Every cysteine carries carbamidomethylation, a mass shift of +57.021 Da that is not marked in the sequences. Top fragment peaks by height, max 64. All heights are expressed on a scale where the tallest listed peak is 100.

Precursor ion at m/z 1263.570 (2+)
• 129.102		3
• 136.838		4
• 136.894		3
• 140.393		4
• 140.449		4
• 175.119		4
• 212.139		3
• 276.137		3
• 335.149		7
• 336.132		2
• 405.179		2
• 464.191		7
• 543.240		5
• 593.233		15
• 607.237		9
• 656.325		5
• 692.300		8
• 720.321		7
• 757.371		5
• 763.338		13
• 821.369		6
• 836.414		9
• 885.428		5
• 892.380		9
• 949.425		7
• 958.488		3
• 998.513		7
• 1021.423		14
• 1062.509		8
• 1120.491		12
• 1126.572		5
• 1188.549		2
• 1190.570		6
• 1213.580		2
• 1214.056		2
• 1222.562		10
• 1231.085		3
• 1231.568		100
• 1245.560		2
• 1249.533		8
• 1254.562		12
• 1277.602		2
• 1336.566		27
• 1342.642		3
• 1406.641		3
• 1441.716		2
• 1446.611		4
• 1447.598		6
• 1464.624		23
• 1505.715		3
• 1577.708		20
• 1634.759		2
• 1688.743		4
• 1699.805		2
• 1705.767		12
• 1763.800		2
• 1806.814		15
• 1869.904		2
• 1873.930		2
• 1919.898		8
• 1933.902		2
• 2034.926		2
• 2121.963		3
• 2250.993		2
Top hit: KM[+15.9949]ESDLTQLQSEVEEAVQ[+0.9840]ECR
Certainty: 0.99
PTMs: oxidation on M2 and deamidation on Q18
Molecular formula: C101H168N28O43S2
Intensity explained: 89%
Taxon: Homo sapiens
Interpreted peaks:
175.119,y1
335.149,y2
464.191,y3
593.233,y4
692.300,y5
763.338,y6
892.380,y7
1021.423,y8
1120.491,y9
1249.533,y10
1336.566,y11
1464.624,y12
1577.708,y13
1705.767,y14
1806.814,y15
1919.898,y16
2034.926,y17
2121.963,y18
2250.993,y19
276.137,b2
405.179,b3
607.237,b5
720.321,b6
821.369,b7
949.425,b8
1062.509,b9
1190.570,b10
1277.602,b11
1406.641,b12
1505.715,b13
1634.759,b14
1763.800,b15
1933.902,b17
1446.611,y12-H2O
1447.598,y12-NH3
1688.743,y14-NH3
212.139,b2-CH4SO
543.240,b5-CH4SO
656.325,b6-CH4SO
757.371,b7-CH4SO
885.428,b8-CH4SO
998.513,b9-CH4SO
1126.572,b10-CH4SO
1342.642,b12-CH4SO
1441.716,b13-CH4SO
1699.805,b15-CH4SO
1869.904,b17-CH4SO
1231.568,parent-CH4SO²⁺
1254.562,parent-H2O²⁺

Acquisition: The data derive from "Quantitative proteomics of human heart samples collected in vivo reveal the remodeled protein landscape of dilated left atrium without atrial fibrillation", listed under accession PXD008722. The material is from Homo sapiens. Tissue homogenized, TCA precipitated, reduced/alkylated, Lys-C/trypsin in-solution digest, C18 SepPak desalting, high-pH reversed-phase prefractionation into 12 fractions; nano-LC C18 1 h gradient, Q Exactive HF, positive ESI, data-dependent Top12 HCD. Experimental condition: material: right atrium biopsy; clinical group: mitral valve regurgitation; fraction: 12. Enzyme used for proteolysis: trypsin. MS2 fragmentation method: HCD.